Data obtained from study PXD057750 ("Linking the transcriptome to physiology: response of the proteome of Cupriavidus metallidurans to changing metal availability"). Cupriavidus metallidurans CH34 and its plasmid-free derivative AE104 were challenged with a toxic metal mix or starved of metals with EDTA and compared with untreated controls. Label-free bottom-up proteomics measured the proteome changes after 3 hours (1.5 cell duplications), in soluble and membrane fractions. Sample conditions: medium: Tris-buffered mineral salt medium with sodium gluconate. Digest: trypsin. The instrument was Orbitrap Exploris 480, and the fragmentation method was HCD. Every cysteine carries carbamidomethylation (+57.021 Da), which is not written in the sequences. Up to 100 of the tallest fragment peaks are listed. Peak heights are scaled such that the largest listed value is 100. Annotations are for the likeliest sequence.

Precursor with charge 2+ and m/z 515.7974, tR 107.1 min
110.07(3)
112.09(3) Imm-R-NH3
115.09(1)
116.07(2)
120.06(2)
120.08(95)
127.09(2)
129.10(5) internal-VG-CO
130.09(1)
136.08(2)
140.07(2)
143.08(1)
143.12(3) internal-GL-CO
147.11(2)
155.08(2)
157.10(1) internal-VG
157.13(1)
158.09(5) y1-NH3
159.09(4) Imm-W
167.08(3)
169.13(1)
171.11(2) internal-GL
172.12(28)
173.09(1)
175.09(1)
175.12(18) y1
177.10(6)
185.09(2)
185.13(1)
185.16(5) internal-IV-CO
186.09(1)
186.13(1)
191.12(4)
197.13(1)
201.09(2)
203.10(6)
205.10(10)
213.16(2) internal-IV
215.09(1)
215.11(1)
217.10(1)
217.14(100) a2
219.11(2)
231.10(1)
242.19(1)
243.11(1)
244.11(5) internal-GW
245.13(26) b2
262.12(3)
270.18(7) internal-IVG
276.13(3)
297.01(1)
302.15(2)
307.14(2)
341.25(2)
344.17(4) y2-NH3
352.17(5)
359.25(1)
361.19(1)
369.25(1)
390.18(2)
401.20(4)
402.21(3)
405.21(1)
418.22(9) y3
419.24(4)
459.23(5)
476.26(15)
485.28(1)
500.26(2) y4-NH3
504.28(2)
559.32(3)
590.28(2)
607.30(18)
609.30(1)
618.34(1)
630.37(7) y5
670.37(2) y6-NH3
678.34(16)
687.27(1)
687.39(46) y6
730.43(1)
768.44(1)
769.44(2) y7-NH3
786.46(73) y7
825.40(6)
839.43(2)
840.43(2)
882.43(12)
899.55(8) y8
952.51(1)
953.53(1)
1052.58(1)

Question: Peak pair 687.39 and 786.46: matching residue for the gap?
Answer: The gap equals 99.07 and corresponds to valine (V), which has a residue mass of 99.07.

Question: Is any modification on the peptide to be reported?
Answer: No.

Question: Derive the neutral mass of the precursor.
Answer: 1029.580 Da, which is the difference m/z − 1.00728 multiplied by 2.

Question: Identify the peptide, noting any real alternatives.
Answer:
* MIVGLVGWR - 99%
Another precursor seems to contribute: FGFAMGPFR (2+), giving 205.10 -> b2 | 352.17 -> b3 | 476.26 -> y4 | 607.30 -> y5 | 678.34 -> y6 | 825.40 -> y7 | 882.43 -> y8